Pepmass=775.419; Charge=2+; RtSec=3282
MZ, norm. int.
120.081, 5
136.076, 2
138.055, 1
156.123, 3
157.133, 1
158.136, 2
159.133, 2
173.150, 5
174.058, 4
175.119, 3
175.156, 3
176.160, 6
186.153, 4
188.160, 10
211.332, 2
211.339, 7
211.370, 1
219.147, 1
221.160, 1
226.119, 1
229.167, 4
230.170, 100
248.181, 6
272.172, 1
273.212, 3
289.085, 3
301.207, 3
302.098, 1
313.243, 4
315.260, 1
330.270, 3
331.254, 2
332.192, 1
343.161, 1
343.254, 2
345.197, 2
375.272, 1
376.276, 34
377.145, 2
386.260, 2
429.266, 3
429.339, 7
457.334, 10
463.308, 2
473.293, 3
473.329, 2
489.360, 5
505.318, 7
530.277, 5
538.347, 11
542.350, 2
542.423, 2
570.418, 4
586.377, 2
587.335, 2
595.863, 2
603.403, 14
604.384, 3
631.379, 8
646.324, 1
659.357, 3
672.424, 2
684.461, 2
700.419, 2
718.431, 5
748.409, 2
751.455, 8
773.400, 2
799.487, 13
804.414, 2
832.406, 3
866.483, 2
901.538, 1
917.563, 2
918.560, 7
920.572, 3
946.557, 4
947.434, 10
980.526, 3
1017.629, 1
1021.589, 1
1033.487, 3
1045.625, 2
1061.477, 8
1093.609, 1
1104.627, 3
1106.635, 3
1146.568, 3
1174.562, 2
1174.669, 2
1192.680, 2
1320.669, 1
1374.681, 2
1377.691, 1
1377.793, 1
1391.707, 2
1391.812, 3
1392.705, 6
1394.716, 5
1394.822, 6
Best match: (ac)-MDADK(tmt)DNIK(tmt), probability 0.99
Modified residues: acetylation on the N-terminus, a TMT 6/10/11-plex tag on K5 and a TMT 6/10/11-plex tag on K9
Chemical formula: C60[13C]8H114N14[15N]2O22S
Calculated mass: 1548.8223 Da
Matched intensity: 48%
Cleavages seen: 8 of 8
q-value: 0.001
Taxon: Mus musculus
Observed mass: 1548.823 Da
Stretches of unproven order: none
Peak annotations: b1 at 174.058; intact tag at 230.170; b2 at 289.085; internal-DAD at 302.098; internal-DNI at 343.161; y1 at 376.276; y2 at 489.360; y5^2+ at 538.347; y3-17 at 586.377; internal-K(tmt)DN at 587.335; y6^2+ at 595.863; y3 at 603.403; y7^2+ at 631.379; internal-DADK(tmt) at 659.357; y4-18 at 700.419; y4 at 718.431; a5 at 804.414; b5 at 832.406; b6 at 947.434; a7 at 1033.487; b7 at 1061.477; a8 at 1146.568; b8 at 1174.562

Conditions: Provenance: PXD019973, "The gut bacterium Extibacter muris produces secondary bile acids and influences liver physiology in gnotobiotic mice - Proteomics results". In terms of species, the sample is from Mus musculus. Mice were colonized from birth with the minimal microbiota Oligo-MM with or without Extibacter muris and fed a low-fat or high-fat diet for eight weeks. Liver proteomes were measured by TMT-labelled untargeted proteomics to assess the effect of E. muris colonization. The sample: material: liver. Enzymatic digestion was performed using trypsin. Tandem mass spectra were obtained on Q Exactive HF.